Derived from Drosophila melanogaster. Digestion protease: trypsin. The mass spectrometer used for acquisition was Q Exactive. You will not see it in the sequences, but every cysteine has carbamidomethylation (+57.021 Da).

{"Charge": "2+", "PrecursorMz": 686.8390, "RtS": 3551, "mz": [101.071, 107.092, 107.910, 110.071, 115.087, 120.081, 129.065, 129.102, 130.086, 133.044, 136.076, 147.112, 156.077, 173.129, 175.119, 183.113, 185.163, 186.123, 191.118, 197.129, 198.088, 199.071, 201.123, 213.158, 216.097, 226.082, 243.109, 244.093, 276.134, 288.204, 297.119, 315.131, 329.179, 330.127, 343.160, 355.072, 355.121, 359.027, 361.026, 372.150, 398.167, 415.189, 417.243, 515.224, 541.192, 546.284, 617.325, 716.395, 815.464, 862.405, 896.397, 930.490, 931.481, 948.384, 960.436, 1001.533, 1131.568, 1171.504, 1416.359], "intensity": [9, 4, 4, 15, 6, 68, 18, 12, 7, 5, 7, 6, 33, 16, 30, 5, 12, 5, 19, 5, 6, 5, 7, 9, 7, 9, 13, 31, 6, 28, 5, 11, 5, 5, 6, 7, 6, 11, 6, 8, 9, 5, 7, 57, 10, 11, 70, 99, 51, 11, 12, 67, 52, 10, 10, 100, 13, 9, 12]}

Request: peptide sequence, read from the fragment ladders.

The precursor ion at m/z 686.8390 carries charge 2+, so its neutral mass is 1371.663 Da.

y ions, from the C-terminus, starting at water plus a proton (19.018):
y1 175.119: +156.101 = R
y2 288.204: +113.085 = L/I
y3 417.243: +129.039 = E
y4 546.284: +129.041 = E
y5 617.325: +71.041 = A
y6 716.395: +99.070 = V
y7 815.464: +99.069 = V
y8 930.490: +115.026 = D
y9 1001.533: +71.043 = A
Step from the final y ion to the whole peptide (MH+): 371.14 = a gap of unknown composition

b ladder from the N-terminus, baseline proton = 1.007:
b(n) 129.065: +128.058 = a gap, perhaps Q, or A + G
b(n) 243.109: +114.044 = N
b(n) 372.150: +129.041 = E

That gives [128.058]NEADVVAEELR; these steps do not settle the rest. L is written for L/I.

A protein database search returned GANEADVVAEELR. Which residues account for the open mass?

Gap 128.058 -> GA (128.059)
Calculated mass 1371.663 Da; observed 1371.663 Da.

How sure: 99%
Interpreted peaks:
175.12  y1
288.20  y2
417.24  y3
546.28  y4
617.33  y5
716.40  y6
815.46  y7
930.49  y8
1001.53  y9
129.07  b2
243.11  b3
372.15  b4
226.08  b3-NH3
355.12  b4-NH3
541.19  b6-NH3
101.07  a2
216.10  internal NE-CO
244.09  internal NE
297.12  internal ANE-H2O
315.13  internal ANE
330.13  internal AEE